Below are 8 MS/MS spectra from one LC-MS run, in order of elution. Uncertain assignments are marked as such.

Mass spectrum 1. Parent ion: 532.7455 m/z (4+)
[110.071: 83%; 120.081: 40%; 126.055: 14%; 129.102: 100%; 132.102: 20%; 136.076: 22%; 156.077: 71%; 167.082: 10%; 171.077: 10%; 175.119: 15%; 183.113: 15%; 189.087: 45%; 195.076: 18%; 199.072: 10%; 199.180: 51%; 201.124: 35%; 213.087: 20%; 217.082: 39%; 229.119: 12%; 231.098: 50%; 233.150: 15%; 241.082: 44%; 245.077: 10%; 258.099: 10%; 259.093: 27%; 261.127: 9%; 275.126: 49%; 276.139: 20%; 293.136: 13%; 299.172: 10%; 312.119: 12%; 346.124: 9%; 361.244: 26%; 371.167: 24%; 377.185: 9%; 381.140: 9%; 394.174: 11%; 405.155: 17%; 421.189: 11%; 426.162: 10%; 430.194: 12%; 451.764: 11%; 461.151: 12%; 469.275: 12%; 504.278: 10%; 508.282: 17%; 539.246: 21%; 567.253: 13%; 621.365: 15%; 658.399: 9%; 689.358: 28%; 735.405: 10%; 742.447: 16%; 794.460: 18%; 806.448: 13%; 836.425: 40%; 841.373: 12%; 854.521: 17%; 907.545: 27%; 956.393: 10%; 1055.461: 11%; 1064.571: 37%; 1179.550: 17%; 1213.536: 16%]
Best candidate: unidentified

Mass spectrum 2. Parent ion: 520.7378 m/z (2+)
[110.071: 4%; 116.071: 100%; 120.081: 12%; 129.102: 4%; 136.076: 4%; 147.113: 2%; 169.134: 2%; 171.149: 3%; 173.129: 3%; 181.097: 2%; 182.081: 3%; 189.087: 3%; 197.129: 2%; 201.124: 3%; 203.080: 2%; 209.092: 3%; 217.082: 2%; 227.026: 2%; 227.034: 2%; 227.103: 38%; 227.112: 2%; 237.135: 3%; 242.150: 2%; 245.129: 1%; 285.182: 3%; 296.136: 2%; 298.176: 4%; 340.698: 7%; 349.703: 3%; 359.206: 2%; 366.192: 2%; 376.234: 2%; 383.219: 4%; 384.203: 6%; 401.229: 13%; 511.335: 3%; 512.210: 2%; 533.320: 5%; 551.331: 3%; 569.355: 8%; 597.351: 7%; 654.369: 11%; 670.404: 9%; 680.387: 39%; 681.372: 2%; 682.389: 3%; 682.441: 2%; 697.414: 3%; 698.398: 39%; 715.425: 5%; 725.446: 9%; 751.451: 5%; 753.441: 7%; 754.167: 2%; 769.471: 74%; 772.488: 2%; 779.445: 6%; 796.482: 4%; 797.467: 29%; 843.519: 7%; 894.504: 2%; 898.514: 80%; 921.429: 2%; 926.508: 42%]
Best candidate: unassigned

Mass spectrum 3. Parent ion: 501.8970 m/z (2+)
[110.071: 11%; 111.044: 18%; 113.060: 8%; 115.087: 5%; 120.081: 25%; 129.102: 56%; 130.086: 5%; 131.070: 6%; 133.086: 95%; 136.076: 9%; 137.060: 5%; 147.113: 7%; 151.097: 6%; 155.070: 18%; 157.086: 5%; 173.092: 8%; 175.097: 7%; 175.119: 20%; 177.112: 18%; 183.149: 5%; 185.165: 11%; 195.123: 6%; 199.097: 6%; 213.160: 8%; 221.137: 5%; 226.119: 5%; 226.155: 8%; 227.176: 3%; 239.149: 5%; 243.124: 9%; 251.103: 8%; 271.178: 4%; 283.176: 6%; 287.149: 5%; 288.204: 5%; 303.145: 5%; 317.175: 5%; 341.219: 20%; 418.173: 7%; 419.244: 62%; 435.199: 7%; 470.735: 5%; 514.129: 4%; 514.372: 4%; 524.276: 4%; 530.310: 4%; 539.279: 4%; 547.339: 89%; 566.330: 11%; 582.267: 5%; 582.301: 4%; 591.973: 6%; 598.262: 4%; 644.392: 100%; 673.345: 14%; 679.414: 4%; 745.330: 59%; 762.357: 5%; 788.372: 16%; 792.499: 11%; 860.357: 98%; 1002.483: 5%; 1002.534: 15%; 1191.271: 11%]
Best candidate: not identified
Some peaks fit a peptide that may have been co-isolated: DYRYFDPKMLR [z=3] - y1 175.119, y2 288.204, y3 419.244, b3 435.199, y4 547.339, b4 598.262, y5 644.392, b5 745.330, b6 860.357

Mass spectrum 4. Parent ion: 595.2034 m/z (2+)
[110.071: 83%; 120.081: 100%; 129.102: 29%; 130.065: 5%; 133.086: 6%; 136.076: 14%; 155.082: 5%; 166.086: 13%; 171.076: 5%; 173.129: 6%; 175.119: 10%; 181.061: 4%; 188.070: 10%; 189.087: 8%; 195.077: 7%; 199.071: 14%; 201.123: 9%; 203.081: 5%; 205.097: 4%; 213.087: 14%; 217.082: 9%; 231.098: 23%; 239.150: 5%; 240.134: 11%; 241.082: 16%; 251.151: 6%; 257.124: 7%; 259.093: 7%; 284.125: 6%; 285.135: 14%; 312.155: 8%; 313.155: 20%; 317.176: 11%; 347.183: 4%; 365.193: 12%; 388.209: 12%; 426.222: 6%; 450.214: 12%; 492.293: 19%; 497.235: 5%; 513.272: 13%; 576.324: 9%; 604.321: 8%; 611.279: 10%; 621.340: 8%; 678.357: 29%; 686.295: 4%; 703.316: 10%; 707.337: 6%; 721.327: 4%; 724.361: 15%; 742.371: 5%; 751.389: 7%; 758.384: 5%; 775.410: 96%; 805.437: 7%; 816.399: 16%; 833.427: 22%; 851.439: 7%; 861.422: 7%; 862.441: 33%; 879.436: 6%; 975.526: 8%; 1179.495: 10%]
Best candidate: none found

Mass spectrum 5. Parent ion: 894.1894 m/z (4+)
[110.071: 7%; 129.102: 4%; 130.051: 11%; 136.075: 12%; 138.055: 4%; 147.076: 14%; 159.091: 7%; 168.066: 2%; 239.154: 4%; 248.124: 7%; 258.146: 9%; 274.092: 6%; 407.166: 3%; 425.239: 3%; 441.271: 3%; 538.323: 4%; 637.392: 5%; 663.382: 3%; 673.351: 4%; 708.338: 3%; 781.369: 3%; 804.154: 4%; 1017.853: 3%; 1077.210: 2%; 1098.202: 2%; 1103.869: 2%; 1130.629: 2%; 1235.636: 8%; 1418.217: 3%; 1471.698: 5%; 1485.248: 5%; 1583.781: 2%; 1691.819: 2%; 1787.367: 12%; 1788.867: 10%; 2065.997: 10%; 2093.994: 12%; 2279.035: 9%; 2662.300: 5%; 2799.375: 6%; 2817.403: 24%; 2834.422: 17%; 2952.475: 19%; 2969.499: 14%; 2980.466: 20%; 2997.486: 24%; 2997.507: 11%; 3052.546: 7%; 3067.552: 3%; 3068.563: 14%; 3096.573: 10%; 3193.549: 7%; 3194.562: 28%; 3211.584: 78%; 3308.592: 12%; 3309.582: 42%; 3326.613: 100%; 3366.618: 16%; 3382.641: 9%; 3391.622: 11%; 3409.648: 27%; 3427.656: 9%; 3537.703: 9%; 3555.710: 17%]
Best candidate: no reliable match

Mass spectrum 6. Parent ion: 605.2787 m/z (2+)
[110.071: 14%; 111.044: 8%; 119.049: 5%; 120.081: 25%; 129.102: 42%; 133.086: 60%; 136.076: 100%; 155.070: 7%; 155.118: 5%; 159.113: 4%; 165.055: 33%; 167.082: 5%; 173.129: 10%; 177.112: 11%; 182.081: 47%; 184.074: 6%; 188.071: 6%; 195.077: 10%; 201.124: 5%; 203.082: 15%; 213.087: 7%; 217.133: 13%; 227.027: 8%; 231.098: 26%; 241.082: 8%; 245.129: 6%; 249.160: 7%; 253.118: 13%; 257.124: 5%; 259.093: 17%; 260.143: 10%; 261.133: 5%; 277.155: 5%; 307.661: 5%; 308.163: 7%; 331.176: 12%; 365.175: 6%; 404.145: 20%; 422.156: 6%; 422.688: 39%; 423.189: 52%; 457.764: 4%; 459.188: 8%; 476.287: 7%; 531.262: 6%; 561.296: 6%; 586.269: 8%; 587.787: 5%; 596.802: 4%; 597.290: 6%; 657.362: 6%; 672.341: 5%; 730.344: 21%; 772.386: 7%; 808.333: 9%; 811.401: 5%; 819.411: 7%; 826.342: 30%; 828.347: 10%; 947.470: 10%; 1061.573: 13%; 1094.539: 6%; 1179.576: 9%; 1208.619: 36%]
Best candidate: EEYMKYLAY
Match probability: 95%
Chemical formula: C57H80N10O17S
Precursor error: +0.4 ppm
Species: Homo sapiens
Fragment annotation:
ion	m/z
imm(Y)	136.076
y1	182.081
b6-H2O	826.342
a2	231.098
b3-H2O	404.145
b2	259.093
y2	253.118
b2-H2O	241.082
int YMKY	586.269
int KYLA	476.287
b3	422.156
y5	657.362

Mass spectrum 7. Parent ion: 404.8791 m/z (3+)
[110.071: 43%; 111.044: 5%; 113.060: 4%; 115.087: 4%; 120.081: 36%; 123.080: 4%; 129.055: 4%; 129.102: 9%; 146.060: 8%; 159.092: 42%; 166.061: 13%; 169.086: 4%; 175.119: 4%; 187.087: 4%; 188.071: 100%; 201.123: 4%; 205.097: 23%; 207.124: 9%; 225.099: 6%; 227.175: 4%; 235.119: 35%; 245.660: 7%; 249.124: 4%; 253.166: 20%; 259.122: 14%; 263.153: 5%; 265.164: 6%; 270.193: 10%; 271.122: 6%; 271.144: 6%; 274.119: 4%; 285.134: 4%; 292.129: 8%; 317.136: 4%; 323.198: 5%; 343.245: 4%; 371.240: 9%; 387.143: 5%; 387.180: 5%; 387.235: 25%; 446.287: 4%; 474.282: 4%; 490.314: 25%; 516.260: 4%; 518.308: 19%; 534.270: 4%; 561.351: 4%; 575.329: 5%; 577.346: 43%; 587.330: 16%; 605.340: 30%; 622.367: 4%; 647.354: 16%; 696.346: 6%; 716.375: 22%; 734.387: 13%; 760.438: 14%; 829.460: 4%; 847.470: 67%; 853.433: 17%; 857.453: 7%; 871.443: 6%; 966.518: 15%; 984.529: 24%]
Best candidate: MPHSIMRIDI
Match probability: 99%
Chemical formula: C52H89N15O14S2
Precursor error: -0.0 ppm
Species: Homo sapiens
Fragment annotation:
ion	m/z
y7	847.470
imm(H)	110.071
y8	984.529
y5	647.354
y6	760.438
int MRID	516.260
y7-H2O	829.460

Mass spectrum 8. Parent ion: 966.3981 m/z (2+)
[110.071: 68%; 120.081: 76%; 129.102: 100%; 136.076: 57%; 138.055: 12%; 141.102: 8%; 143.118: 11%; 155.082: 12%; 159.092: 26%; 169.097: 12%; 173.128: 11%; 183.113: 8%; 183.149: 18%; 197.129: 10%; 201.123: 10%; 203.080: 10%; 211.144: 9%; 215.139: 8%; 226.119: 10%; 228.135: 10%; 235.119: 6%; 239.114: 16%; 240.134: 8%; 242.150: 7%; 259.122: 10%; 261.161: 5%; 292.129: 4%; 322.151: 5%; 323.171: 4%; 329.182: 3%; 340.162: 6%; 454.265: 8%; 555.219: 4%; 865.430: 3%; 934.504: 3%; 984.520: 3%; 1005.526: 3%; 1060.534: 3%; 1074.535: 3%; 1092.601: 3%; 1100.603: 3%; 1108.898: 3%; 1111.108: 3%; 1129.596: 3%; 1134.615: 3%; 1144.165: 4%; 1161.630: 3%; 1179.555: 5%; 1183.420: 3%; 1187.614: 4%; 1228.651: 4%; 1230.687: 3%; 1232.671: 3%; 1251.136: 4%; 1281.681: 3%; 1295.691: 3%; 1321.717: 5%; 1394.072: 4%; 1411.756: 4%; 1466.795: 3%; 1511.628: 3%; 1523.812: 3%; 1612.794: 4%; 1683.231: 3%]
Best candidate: none found

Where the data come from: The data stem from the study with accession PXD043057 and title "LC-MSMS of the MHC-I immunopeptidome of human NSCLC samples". Origin (species): Homo sapiens. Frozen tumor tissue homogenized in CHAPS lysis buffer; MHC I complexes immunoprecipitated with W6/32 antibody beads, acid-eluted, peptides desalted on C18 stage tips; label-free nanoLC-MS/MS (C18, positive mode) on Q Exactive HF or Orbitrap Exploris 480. The sample: material: lung tumor tissue; clinical group: non-small cell lung carcinoma; extract: MHC class I immunoprecipitation (W6/32), eluted peptides. The peptides were measured without protease digestion.